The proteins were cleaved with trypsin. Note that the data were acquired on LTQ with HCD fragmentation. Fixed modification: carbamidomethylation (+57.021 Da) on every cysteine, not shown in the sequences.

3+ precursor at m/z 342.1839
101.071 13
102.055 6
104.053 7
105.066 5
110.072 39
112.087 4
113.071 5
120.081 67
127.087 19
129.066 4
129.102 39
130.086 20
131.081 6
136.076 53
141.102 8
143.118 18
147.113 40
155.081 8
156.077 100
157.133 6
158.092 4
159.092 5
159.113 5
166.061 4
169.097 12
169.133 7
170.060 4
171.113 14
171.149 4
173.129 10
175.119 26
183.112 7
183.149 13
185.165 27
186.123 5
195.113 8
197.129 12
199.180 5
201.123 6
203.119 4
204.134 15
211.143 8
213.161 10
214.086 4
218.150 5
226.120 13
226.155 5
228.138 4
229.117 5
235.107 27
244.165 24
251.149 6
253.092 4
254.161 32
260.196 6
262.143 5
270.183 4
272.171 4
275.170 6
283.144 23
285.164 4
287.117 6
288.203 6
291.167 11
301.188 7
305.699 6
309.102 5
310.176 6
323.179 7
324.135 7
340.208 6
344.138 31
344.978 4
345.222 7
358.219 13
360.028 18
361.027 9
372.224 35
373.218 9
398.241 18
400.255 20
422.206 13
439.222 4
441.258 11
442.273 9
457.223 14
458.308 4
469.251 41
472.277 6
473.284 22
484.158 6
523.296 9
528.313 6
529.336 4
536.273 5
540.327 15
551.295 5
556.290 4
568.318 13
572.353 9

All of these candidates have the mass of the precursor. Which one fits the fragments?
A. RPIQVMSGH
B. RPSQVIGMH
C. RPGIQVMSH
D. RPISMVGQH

Answer: B
b and y ions matched in the spectrum: 2 for A, 9 for B, 2 for C and 2 for D.

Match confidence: 99%
Annotation: immonium Q at 101.071; immonium M at 104.053; immonium H at 110.072; immonium R-17 at 112.087; y1 at 156.077; y4^2+ at 229.117; b2 at 254.161; internal VIG at 270.183; y2 at 287.117; b3-18 at 323.179; y3 at 344.138; internal QVIG at 398.241; a4 at 441.258; y4 at 457.223; b4 at 469.251; a5 at 540.327; b5-17 at 551.295; y5 at 556.290; b5 at 568.318